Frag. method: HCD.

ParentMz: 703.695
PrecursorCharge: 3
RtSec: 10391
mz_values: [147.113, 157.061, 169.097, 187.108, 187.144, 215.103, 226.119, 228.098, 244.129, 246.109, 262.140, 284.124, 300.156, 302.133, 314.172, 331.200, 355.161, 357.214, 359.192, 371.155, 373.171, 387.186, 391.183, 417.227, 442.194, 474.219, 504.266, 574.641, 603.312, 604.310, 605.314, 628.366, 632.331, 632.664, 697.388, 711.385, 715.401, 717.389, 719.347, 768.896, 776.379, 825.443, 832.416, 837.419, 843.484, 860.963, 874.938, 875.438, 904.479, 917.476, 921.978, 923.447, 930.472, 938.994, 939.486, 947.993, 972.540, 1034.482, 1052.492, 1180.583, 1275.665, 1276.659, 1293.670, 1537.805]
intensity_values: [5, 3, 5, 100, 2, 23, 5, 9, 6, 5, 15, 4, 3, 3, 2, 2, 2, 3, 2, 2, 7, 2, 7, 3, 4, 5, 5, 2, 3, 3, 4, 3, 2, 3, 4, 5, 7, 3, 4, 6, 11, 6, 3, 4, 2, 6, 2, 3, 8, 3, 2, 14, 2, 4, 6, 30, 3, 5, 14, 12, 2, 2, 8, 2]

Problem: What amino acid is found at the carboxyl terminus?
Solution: Residue: lysine (K).

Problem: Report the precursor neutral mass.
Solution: Result 2108.063 Da; calc: (m/z − 1.00728) × 3.

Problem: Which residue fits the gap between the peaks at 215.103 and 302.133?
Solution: The observed gap, 87.030, agrees with the residue mass of serine (S), 87.032.

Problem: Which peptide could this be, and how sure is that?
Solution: DVSSALDKLKEFGNTLEDK [0.99]

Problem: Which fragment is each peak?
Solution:
147.113,y1
262.140,y2
391.183,y3
504.266,y4
605.314,y5
776.379,y7
923.447,y8
1052.492,y9
1180.583,y10
1293.670,y11
711.385,y12^2+
768.896,y13^2+
825.443,y14^2+
860.963,y15^2+
904.479,y16^2+
947.993,y17^2+
632.331,y17^3+
215.103,b2
302.133,b3
244.129,y2-H2O
373.171,y3-H2O
1034.482,y9-H2O
1275.665,y11-H2O
938.994,y17-H2O^2+
939.486,y17-NH3^2+
284.124,b3-H2O
371.155,b4-H2O
442.194,b5-H2O
187.108,a2
228.098,int. SSA-H2O
246.109,int. SSA
300.156,int. ALD
357.214,int. LDK
359.192,int. SSAL
387.186,int. SALD
632.664,y17^3+ M+1
1276.659,y11-H2O M+1